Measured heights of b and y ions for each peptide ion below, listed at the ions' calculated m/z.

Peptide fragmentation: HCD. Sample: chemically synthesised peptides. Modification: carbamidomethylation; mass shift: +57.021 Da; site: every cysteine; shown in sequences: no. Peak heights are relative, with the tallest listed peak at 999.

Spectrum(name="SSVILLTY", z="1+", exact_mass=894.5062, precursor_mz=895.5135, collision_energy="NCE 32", Mz=[175.07,182.08,274.14,283.13,387.22,396.21,500.31,613.39,714.44], RelativeIntensity=[30,30,629,180,999,30,440,60,30], assignment=["b(2)","y(1)","b(3)","y(2)","b(4)","y(3)","b(5)","b(6)","b(7)"])

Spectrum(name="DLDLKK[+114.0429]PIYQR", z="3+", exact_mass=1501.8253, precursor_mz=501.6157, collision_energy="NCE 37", Mz=[175.12,229.12,303.18,338.69,344.15,459.76,466.24,523.81,579.32,580.35,637.86,676.38,827.46,918.52,1046.61], RelativeIntensity=[90,110,60,30,90,30,280,80,110,60,60,999,10,210,40], assignment=["y(1)","b(2)","y(2)","y(5)++","b(3)","y(6)++","y(3)","y(7)++","y(4)","y(8)++","y(9)++","y(5)","b(6)","y(6)","y(7)"])

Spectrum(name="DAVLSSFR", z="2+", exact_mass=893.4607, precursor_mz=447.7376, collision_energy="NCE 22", Mz=[187.07,286.14,305.17,322.19,354.71,399.22,409.22,486.26,496.25,609.34,708.40], RelativeIntensity=[360,480,20,20,140,70,90,20,649,999,230], assignment=["b(2)","b(3)","y(5)++","y(2)","y(6)++","b(4)","y(3)","b(5)","y(4)","y(5)","y(6)"])

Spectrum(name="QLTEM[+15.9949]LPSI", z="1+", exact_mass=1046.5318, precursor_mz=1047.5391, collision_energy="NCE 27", Mz=[242.15,316.19,429.27,472.24,619.28,732.36,916.44], RelativeIntensity=[179,862,368,200,694,999,189], assignment=["b(2)","y(3)","y(4)","b(4)","b(5)","b(6)","b(8)"])

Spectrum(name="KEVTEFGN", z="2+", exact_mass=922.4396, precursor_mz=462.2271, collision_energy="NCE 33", Mz=[133.06,190.08,258.14,337.15,357.21,458.26,587.30,734.37,791.39], RelativeIntensity=[999,440,100,160,210,60,300,70,70], assignment=["y(1)","y(2)","b(2)","y(3)","b(3)","b(4)","b(5)","b(6)","b(7)"])

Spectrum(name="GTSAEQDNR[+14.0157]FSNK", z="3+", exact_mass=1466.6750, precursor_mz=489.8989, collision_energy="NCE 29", Mz=[131.08,147.11,159.08,261.16,348.19,390.21,447.73,495.26,511.75,576.28,611.79,655.31,779.42,894.44,1022.50], RelativeIntensity=[220,40,180,30,30,130,60,10,210,440,390,999,50,50,30], assignment=["y(2)++","y(1)","b(2)","y(2)","y(3)","y(6)++","y(7)++","y(4)","y(8)++","y(9)++","y(10)++","y(11)++","y(6)","y(7)","y(8)"])

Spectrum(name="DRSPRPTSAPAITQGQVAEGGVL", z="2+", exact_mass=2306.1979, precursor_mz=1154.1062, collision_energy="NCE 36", Mz=[272.14,359.17,545.29,612.32,739.89,768.40,810.42,832.43,881.96,917.48,968.49,982.00,1010.51,1039.02,1088.56,1096.59,1136.58], RelativeIntensity=[133,166,33,100,67,100,33,233,100,100,133,433,67,166,166,999,67], assignment=["b(2)","b(3)","y(6)","b(5)","b(14)++","b(15)++","b(7)","b(16)++","b(17)++","b(18)++","b(9)","b(19)++","b(20)++","b(21)++","b(22)++","y(22)++","b(11)"])

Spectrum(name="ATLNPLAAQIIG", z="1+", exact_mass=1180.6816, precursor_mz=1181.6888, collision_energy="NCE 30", Mz=[173.09,189.12,286.18,400.22,430.27,497.27,610.36,681.39,752.43,782.48,880.49,993.57,1106.66], RelativeIntensity=[60,30,50,549,30,290,480,919,749,290,999,470,60], assignment=["b(2)","y(2)","b(3)","b(4)","y(4)","b(5)","b(6)","b(7)","b(8)","y(8)","b(9)","b(10)","b(11)"])

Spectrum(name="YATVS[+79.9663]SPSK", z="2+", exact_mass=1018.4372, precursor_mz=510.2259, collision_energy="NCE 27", Mz=[147.11,234.14,235.11,331.20,336.16,393.18,435.22,585.23,684.30,785.34,856.38], RelativeIntensity=[20,10,500,130,120,50,10,270,220,999,260], assignment=["y(1)","y(2)","b(2)","y(3)","b(3)","y(7)++","b(4)","y(5)","y(6)","y(7)","y(8)"])

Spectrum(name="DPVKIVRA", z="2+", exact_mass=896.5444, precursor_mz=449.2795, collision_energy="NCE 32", Mz=[213.09,246.16,293.71,312.16,343.24,345.22,391.77,404.76,458.31,553.33,586.40,685.47,782.52], RelativeIntensity=[190,30,70,80,70,130,859,30,490,20,999,340,10], assignment=["b(2)","y(2)","y(5)++","b(3)","y(6)++","y(3)","y(7)++","b(7)++","y(4)","b(5)","y(5)","y(6)","y(7)"])

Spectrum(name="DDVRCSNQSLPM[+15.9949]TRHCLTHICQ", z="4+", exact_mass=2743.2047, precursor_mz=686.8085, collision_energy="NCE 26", Mz=[147.08,231.06,307.11,330.13,420.19,424.17,486.23,488.20,523.91,531.72,557.25,561.60,588.26,590.61,633.30,646.26,658.30,663.31,671.31,733.29,736.83,775.68,785.36,805.70,813.38,838.72,841.90,847.34,866.72,885.42,949.45,975.39,1062.43,1175.51], RelativeIntensity=[70,40,100,10,30,70,20,150,170,130,50,40,10,10,20,40,20,20,10,50,20,10,999,10,10,20,90,90,20,190,30,20,60,30], assignment=["y(1)","b(2)","y(2)","b(3)","y(3)","b(7)++","b(4)","b(8)++","y(12)+++","b(9)++","y(4)","y(13)+++","b(10)++","y(14)+++","y(15)+++","b(5)","y(5)","y(10)++","y(16)+++","b(6)","y(11)++","b(19)+++","y(12)++","y(19)+++","b(20)+++","y(20)+++","y(13)++","b(7)","b(21)+++","y(14)++","y(15)++","b(8)","b(9)","b(10)"])